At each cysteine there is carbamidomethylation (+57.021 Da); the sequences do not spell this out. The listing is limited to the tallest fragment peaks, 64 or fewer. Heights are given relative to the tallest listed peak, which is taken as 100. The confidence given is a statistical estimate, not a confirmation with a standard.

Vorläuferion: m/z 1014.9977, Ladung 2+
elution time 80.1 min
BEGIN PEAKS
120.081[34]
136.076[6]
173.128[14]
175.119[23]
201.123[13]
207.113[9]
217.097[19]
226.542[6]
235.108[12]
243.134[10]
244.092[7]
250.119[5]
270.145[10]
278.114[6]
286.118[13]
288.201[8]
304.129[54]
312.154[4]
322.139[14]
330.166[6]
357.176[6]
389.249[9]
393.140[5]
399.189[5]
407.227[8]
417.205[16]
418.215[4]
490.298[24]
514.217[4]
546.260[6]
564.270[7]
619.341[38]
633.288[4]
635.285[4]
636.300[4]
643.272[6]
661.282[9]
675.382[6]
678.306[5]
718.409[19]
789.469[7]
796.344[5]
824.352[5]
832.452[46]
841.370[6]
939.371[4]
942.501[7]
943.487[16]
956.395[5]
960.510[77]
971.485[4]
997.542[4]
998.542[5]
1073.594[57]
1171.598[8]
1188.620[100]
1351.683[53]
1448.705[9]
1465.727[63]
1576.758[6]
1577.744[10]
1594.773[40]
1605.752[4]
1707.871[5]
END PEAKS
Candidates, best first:
1. FSSLENYDIQNVETTLR 99%
Elemental formula: C88H137N23O32
Theoretical neutral mass: 2027.9800 Da
Intensity explained: 88%
Backbone bonds with an ion: 15 of 16
Organism: Fervidobacterium pennivorans
Neutral mass: 2027.981 Da
Assignments:
- y1, 175.119
- y2, 288.201
- y3, 389.249
- y4, 490.298
- y5, 619.341
- y6, 718.409
- y7, 832.452
- y8, 960.510
- y9, 1073.594
- y10, 1188.620
- y11, 1351.683
- y12, 1465.727
- y13, 1594.773
- b2, 235.108
- b3, 322.139
- b5, 564.270
- b6, 678.306
- b7, 841.370
- b8, 956.395
- y8-18, 942.501
- y8-17, 943.487
- y10-17, 1171.598
- y12-17, 1448.705
- y13-18, 1576.758
- y13-17, 1577.744
- b2-18, 217.097
- b3-18, 304.129
- b5-18, 546.260
- b6-17, 661.282
- b7-17, 824.352
- b8-17, 939.371
- a2, 207.113
- int. SL-28, 173.128
- int. SL, 201.123
- int. LE, 243.134
- int. EN, 244.092
- int. NY-28, 250.119
- int. NY, 278.114
- int. SLE-18, 312.154
- int. SLE, 330.166
- int. LEN, 357.176
- int. NYD, 393.140
- F immonium, 120.081
- Y immonium, 136.076

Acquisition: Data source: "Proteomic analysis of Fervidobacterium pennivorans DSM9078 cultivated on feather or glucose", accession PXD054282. The origin of the sample is Fervidobacterium pennivorans DSM 9078. Sample details: strain: DSM 9078; genome: CP003260. Digestion was done with trypsin. Acquisition was done on Orbitrap Exploris 480.